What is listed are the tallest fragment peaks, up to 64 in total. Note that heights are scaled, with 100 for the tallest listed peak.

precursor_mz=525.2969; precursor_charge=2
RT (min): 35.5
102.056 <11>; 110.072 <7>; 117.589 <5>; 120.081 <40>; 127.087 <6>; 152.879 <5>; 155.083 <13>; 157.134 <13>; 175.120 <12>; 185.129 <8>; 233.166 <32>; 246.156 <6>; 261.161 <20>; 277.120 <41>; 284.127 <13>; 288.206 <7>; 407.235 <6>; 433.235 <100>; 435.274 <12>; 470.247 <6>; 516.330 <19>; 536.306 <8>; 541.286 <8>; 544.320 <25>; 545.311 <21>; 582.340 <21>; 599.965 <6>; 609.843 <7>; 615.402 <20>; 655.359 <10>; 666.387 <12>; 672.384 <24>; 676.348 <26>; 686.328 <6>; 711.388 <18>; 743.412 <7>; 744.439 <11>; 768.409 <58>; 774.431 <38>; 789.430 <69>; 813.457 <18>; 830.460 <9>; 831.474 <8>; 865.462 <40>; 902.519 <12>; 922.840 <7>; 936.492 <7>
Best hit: FLLMQELR, very strong, 99%
Modifications: none
Formula: C48H80N12O12S
Precursor mass error: +5.1 ppm
Intensity explained: 28%
Cleavages seen: 6 of 7
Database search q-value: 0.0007
Observed mass: 1048.579 Da
Order not shown by the fragments: Q5-E6
Explained peaks:
102.056  E immonium
120.081  F immonium
175.120  y1
233.166  a2
261.161  b2
288.206  y2
545.311  y4
676.348  y5
789.430  y6
902.519  y7

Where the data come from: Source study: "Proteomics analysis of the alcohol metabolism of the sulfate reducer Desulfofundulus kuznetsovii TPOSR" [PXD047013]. Sample: Desulfofundulus sp. TPOSR. Experimental condition: strain: TPOSR (DSM 110707); genome: GCF_011393055.1; material: cells; treatment: lactate (20 mM) as electron donor; time: mid-exponential phase. Digestion was done with trypsin. Peptides were fragmented with HCD and the spectra were recorded on Orbitrap Exploris 480.